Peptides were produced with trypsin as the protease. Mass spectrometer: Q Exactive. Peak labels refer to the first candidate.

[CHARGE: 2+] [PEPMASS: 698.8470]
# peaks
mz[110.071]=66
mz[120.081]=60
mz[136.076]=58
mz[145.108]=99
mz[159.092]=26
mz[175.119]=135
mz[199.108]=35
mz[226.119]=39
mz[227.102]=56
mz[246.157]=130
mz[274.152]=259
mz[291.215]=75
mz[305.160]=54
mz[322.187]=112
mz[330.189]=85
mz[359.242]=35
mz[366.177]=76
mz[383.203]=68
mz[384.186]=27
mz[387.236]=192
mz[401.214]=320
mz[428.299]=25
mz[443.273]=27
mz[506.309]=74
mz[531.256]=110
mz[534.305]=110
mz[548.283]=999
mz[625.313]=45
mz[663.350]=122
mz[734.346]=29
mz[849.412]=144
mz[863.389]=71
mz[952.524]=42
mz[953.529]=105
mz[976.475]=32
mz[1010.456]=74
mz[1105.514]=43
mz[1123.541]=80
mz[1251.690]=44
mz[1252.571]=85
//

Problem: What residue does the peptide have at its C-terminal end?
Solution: Phenylalanine (F)

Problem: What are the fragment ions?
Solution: 322.187 y2, 548.283 y4, 734.346 y6, 863.389 y7, 1010.456 y8, 1123.541 y9, 274.152 b1, 387.236 b2, 534.305 b3, 663.350 b4, 849.412 b6, 305.160 y2-NH3, 531.256 y4-NH3, 246.157 a1, 359.242 a2, 506.309 a3, 199.108 internal PE-CO, 227.102 internal PE, 383.203 internal PER, 120.081 immonium F, 145.108 whole tag

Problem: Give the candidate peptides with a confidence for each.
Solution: {"[iTRAQ4plex]-ELFEADPERF": "high"}

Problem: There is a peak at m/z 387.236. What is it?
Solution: For m/z 387.236, the assignment is b2: the first 2 residues (EL), charge 1+.

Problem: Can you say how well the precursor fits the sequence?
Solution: The calculated m/z is 698.8469, so the error is +0.2 ppm.